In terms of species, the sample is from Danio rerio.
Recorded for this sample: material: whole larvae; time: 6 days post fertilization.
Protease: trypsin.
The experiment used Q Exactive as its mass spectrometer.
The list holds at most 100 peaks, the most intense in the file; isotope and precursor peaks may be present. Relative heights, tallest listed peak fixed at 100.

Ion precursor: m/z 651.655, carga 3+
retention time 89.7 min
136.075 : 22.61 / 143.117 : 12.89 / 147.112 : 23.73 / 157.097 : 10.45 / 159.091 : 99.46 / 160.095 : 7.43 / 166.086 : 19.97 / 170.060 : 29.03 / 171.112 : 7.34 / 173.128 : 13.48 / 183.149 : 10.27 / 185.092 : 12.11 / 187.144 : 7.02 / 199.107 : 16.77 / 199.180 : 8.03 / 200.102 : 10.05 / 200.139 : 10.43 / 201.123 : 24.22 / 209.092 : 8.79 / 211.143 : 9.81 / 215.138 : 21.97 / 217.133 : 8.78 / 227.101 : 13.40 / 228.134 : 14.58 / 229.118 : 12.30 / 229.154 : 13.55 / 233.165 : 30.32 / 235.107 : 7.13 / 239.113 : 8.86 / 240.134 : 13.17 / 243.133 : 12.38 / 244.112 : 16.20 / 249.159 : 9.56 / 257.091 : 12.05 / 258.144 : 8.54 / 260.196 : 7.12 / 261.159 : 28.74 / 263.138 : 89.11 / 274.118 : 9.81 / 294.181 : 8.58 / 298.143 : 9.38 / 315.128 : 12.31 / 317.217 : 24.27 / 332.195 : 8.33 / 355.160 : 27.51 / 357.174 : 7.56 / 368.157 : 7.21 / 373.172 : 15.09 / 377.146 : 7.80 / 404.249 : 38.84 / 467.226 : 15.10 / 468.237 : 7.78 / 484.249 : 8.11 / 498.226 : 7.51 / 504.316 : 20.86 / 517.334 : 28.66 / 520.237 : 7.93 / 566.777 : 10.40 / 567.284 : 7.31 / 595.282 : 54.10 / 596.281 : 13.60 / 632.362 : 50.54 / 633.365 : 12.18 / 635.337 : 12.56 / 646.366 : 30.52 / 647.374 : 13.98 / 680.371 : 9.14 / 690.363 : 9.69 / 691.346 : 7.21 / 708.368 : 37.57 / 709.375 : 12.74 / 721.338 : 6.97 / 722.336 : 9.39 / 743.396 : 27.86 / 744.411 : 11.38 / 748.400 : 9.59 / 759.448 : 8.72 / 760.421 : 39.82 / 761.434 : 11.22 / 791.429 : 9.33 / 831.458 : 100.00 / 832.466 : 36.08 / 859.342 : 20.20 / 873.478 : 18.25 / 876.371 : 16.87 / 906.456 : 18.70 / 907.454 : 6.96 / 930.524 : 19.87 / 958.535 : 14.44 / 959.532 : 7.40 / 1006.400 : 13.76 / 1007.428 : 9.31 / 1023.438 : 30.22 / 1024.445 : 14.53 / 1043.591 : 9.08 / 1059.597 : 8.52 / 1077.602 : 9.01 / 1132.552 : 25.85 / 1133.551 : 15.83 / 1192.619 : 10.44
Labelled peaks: y1+ 147.112; y2+ 260.196; y3+ 317.217; y4+ 404.249; y5+ 517.334; y6+ 632.362; y7+ 760.421; y8+ 831.458; y9+ 930.524; y11+ 1192.619; b2+ 274.118; b7+ 876.371; b8+ 1023.438; y7-NH3+ 743.396; b7-NH3+ 859.342; int(LSG-H2O) 240.134; int(LSG) 258.144; int(AQD) 315.128; int(KED-H2O) 355.160; int(QDL) 357.174; int(KED) 373.172; int(KEDF) 520.237; immonium W 159.091; immonium W M+1 160.095; y6+ M+1 633.365; y8+ M+1 832.466; b8+ M+1 1024.445
Suggested sequence: WSTEKEDFVAQDLSGLK
Match probability: 0.99
Theoretical neutral mass: 1951.9527 Da | Share of listed intensity explained: 40% | Bonds covered: 12 of 16 | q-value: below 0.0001 | Observed mass: 1951.943 Da | Residues whose order the peaks leave open: W1-S2, T3-E6